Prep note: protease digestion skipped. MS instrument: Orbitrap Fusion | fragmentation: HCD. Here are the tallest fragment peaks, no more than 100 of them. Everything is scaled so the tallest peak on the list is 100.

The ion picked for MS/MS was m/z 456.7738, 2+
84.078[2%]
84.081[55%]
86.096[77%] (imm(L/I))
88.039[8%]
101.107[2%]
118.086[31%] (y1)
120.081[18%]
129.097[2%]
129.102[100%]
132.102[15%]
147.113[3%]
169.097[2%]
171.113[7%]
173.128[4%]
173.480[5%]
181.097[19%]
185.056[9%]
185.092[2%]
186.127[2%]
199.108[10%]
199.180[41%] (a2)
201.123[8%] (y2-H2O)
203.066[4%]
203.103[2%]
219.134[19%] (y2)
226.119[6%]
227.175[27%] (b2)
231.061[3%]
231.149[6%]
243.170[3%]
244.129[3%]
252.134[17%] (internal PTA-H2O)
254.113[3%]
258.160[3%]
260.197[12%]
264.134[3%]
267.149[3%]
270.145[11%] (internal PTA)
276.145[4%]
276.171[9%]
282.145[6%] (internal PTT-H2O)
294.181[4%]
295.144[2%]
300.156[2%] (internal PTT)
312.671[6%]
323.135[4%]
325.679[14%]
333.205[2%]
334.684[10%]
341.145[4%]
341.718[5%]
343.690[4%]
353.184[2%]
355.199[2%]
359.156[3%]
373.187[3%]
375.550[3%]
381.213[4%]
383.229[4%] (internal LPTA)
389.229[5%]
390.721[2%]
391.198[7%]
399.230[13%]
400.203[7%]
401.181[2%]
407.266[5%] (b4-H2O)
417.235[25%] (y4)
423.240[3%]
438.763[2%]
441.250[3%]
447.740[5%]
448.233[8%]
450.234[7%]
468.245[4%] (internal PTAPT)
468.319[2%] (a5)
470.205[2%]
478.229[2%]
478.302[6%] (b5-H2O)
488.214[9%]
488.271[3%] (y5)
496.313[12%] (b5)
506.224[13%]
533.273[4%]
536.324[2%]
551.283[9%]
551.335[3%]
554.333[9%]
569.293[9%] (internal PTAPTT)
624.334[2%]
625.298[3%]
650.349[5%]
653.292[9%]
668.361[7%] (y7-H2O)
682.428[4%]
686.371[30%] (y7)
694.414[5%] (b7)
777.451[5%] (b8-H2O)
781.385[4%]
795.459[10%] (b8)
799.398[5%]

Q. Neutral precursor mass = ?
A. M = (m/z − 1.00728) × 2 = 911.533 Da.

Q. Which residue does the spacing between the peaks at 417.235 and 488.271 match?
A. It works out to 71.036, which fits alanine (A) (residue mass 71.037).

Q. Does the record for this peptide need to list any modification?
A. No, none to report.

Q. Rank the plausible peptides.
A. LLPTAPTTV (0.99)